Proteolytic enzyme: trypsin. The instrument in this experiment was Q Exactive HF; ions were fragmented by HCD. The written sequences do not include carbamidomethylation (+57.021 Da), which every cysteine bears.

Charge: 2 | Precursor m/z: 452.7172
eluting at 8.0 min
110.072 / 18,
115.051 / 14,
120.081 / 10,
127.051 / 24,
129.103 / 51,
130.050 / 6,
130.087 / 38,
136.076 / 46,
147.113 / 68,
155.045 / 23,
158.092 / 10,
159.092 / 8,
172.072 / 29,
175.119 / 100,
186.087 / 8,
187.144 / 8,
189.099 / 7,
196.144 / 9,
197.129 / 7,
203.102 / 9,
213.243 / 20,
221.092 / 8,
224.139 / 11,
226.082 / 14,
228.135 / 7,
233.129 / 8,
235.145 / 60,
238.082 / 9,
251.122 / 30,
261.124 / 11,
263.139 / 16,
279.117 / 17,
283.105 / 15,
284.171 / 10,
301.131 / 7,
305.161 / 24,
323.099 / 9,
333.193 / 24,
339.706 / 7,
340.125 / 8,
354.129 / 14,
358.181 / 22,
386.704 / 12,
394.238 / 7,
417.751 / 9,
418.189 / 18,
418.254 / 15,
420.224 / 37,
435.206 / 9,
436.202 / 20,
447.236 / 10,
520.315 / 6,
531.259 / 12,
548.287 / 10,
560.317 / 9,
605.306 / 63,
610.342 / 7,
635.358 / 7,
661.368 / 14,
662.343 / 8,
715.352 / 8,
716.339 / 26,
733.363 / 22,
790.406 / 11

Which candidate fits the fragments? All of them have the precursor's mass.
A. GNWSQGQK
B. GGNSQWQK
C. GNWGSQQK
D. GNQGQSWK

D
The matched b and y ions number 3 for A, 2 for B, 3 for C and 7 for D.

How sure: very strong
What each peak is: 129.103 = y1-H2O, 130.087 = y1-NH3, 147.113 = y1, 155.045 = b2-NH3, 159.092 = imm W, 172.072 = b2, 283.105 = b3-NH3, 333.193 = y2, 340.125 = b4-NH3, 358.181 = y6-H2O^2, 420.224 = y3, 531.259 = y4-NH3, 548.287 = y4, 605.306 = y5, 715.352 = y6-H2O, 716.339 = y6-NH3, 733.363 = y6